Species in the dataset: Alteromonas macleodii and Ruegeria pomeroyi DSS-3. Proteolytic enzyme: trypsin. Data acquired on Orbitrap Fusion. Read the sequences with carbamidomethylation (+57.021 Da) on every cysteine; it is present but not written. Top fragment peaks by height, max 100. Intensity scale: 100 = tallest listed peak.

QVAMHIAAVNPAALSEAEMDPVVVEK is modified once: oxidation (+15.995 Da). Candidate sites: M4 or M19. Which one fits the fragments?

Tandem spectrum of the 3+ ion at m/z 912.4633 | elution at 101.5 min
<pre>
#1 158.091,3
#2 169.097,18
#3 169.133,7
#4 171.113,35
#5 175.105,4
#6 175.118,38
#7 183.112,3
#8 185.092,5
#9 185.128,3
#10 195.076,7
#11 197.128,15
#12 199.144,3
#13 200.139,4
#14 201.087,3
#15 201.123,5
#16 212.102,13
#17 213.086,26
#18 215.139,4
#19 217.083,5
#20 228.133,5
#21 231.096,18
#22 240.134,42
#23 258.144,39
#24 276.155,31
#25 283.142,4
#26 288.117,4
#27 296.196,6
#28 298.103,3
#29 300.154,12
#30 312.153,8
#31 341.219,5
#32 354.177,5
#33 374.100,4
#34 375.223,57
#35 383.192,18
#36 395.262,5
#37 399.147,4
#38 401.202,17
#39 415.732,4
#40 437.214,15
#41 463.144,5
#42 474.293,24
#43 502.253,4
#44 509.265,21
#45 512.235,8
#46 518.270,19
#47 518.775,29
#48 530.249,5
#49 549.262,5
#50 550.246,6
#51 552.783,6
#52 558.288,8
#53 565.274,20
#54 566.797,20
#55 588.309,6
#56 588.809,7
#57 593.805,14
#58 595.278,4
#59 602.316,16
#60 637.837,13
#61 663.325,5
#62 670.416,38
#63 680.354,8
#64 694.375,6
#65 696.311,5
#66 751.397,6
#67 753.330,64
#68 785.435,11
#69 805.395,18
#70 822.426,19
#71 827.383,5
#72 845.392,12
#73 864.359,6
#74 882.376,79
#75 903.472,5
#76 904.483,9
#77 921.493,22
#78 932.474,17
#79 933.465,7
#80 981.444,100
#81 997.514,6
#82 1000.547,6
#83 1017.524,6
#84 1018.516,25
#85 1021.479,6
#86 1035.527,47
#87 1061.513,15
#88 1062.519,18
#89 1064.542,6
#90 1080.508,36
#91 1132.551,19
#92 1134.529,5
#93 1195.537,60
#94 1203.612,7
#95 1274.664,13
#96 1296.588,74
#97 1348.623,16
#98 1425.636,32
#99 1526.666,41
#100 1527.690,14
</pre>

The answer is M19, corresponding to QVAMHIAAVNPAALSEAEM(ox)DPVVVEK. Judged by b11(2+) at 566.797, b9 at 921.493 and b10 at 1035.527, the fit is to M19 and not to M4.

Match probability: 99%
Peak identities: {"200.14": "a2", "228.13": "b2", "240.13": "internal-PAA", "258.14": "y2-18", "276.16": "y2", "288.12": "internal-SEA", "296.20": "internal-PVV", "312.15": "internal-DPV", "354.18": "internal-NPAA", "375.22": "y3", "395.26": "internal-PVVV", "463.14": "internal-AEM(ox)D", "474.29": "y4", "509.27": "b10-18(2+)", "518.27": "b10(2+)", "549.26": "b5-18", "550.25": "b5-17", "558.29": "b11-17(2+)", "566.80": "b11(2+)", "593.81": "b12-17(2+)", "602.32": "b12(2+)", "637.84": "b13(2+)", "663.33": "b6-17", "670.42": "y6", "680.35": "b6", "694.38": "b14(2+)", "751.40": "b7", "785.44": "y7", "805.40": "b8-17", "822.43": "b8", "903.47": "b9-18", "921.49": "b9", "932.47": "y8", "997.51": "y9-64", "1017.52": "b10-18", "1018.52": "b10-17", "1035.53": "b10", "1061.51": "y9", "1062.52": "y9 iso1", "1132.55": "y10", "1203.61": "b12", "1274.66": "b13", "1348.62": "y12"}
Further peaks fit a co-eluting peptide: GLETETDVVEGMQFDR, 2+, precursor 913.42. Ions: b2 171.11, y1 175.12, b3 300.15, b4 401.20, y3 437.21, y4 565.27, y5 696.31, y6 753.33, y7 882.38, y8 981.44, y9 1080.51, y10 1195.54, y11 1296.59, y13 1526.67